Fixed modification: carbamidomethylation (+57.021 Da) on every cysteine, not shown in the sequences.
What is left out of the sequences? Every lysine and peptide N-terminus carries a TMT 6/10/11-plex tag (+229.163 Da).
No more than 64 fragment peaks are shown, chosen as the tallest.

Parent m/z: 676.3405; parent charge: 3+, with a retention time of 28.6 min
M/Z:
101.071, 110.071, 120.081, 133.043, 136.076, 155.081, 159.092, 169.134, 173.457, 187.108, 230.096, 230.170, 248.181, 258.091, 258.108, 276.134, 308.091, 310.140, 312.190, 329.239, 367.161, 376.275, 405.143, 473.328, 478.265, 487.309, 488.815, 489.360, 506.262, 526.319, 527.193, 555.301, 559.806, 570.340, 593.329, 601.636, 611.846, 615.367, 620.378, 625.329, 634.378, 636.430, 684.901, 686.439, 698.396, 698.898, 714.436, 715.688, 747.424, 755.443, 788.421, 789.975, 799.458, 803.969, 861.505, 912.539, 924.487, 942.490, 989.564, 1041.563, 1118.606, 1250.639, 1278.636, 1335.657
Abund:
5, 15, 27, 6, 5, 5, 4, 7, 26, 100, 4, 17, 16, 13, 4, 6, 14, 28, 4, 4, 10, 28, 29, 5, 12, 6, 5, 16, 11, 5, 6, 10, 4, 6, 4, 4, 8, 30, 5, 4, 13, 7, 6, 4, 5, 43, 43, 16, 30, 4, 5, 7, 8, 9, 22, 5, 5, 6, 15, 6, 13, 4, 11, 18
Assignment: VSAQVFQECGPPDPVPA (0.99)
PTMs: only the fixed ones
Bonds covered: 10 of 16
Source protein: Glypican-2 (GPC2, Q8N158)
Location: 338-354
Species: Homo sapiens
Specificity: one end was not made by the enzyme
Residues the ladder does not order: S2-A3, P11-V15, P16-A17
Labelled peaks:
m/z 187.108: y2
m/z 329.239: b1
m/z 487.309: b3
m/z 615.367: b4
m/z 714.436: b5
m/z 861.505: b6
m/z 989.564: b7
m/z 1118.606: b8
m/z 1278.636: b9
m/z 1335.657: b10
m/z 686.439: a5
m/z 1250.639: a9
m/z 310.140: int PPD
m/z 367.161: int GPPD
m/z 506.262: int PPDPV
m/z 101.071: imm Q
m/z 120.081: imm F
m/z 133.043: imm C(cam)
m/z 230.170: cleaved tag

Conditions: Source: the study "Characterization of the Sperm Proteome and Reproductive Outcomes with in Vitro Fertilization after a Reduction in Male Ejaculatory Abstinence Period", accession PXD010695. The sample was obtained from Homo sapiens. Experimental condition: material: sperm from semen; clinical group: normal. Digestion enzyme: trypsin. Acquired on Orbitrap Fusion with HCD.